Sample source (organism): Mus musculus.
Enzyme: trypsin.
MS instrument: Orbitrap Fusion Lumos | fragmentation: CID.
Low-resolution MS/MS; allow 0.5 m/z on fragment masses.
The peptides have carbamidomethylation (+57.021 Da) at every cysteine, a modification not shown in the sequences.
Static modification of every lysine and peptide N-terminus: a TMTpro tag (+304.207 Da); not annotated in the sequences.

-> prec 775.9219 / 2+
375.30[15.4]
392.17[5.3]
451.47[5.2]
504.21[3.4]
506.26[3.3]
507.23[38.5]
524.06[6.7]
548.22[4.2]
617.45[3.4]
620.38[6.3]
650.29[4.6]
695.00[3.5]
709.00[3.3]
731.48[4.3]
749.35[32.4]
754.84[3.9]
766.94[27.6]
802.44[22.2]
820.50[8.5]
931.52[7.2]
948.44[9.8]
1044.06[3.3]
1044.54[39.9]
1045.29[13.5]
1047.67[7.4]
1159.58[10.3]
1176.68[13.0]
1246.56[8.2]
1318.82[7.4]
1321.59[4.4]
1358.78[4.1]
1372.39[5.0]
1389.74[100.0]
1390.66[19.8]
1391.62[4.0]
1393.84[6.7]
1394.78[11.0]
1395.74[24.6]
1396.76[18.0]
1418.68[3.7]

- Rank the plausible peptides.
  SDLEAQVESLR
Posterior probability: 0.99

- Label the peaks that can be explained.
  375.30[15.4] [y3]
392.17[5.3] [b1]
451.47[5.2] [?]
504.21[3.4] [y4]
506.26[3.3] [?]
507.23[38.5] [b2]
524.06[6.7] [?]
548.22[4.2] [?]
617.45[3.4] [?]
620.38[6.3] [b3]
650.29[4.6] [?]
695.00[3.5] [?]
709.00[3.3] [?]
731.48[4.3] [?]
749.35[32.4] [b4]
754.84[3.9] [?]
766.94[27.6] [parent-18^2]
802.44[22.2] [y7]
820.50[8.5] [b5]
931.52[7.2] [?]
948.44[9.8] [b6]
1044.06[3.3] [?]
1044.54[39.9] [y9]
1045.29[13.5] [?]
1047.67[7.4] [b7]
1159.58[10.3] [y10]
1176.68[13.0] [b8]
1246.56[8.2] [b9-17]
1318.82[7.4] [?]
1321.59[4.4] [?]
1358.78[4.1] [b10-18]
1372.39[5.0] [?]
1389.74[100.0] [?]
1390.66[19.8] [?]
1391.62[4.0] [?]
1393.84[6.7] [?]
1394.78[11.0] [?]
1395.74[24.6] [?]
1396.76[18.0] [?]
1418.68[3.7] [?]

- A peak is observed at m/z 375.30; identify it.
  Peak m/z 375.30 -> y3: the last 3 residues (SLR), charge 1+.

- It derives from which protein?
  Keratin, type I cuticular Ha4 (Krt34, Q9D646), residues 174 to 184 (shared; other genes: 1).